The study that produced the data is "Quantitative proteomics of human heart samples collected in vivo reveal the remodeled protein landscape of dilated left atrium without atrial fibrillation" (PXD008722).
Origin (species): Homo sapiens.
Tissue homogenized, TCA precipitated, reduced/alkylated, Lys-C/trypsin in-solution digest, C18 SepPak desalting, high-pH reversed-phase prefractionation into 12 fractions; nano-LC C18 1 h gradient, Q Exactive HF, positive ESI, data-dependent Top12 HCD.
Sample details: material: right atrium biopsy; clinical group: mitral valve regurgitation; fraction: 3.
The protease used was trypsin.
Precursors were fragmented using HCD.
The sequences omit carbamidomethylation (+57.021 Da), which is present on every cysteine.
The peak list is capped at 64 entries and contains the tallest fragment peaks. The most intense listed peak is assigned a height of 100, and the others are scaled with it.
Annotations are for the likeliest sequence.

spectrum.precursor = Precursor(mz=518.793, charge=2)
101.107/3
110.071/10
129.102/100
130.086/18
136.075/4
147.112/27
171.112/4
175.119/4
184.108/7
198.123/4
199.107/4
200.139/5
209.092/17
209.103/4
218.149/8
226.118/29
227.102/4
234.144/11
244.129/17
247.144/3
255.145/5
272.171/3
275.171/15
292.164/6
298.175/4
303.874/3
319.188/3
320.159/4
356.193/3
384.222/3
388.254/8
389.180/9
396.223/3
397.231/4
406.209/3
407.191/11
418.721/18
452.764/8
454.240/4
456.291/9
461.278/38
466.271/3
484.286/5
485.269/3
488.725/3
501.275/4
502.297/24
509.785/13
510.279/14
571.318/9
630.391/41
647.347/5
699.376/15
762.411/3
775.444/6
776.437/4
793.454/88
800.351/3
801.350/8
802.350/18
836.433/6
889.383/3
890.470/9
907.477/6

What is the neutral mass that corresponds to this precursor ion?
1035.571 Da; that is (m/z − 1.00728) times 2.

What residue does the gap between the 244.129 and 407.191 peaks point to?
The spacing comes out at 163.062. That corresponds to tyrosine (Y), residue mass 163.063.

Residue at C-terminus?
It is lysine (K).

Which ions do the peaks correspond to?
y1 +K	147.112
y2 +A	218.149
y3 +G	275.171
y4 +I	388.254
y5 +N	502.297
y6 +K	630.391
y7 +Y	793.454
y7^2+	397.231
y8^2+ +K	461.278
b2 +DK	244.129
b3 +Y	407.191
b6 +KNI	762.411
b8 +GA	890.470
y1-H2O	129.102
y1-NH3	130.086
y2-H2O	200.139
y5-NH3	485.269
y8-NH3^2+	452.764
b2-H2O	226.118
b2-NH3	227.102
b3-H2O	389.180
precursor-H2O^2+	509.785
precursor-NH3^2+	510.279
internal IG	171.112
internal KY	292.164
internal NIGA	356.193
internal YKN	406.209
imm. K	101.107
imm. Y	136.075

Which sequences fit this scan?
DKYKNIGAK 99%

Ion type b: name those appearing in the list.
b2, b3, b6 and b8.

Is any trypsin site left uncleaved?
The sequence shows 2: after K2 and K4.

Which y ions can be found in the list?
y1, y2, y3, y4, y5, y6, y7 and y8.

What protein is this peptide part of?
60 kDa heat shock protein, mitochondrial (HSPD1, P10809), residues 88 to 96.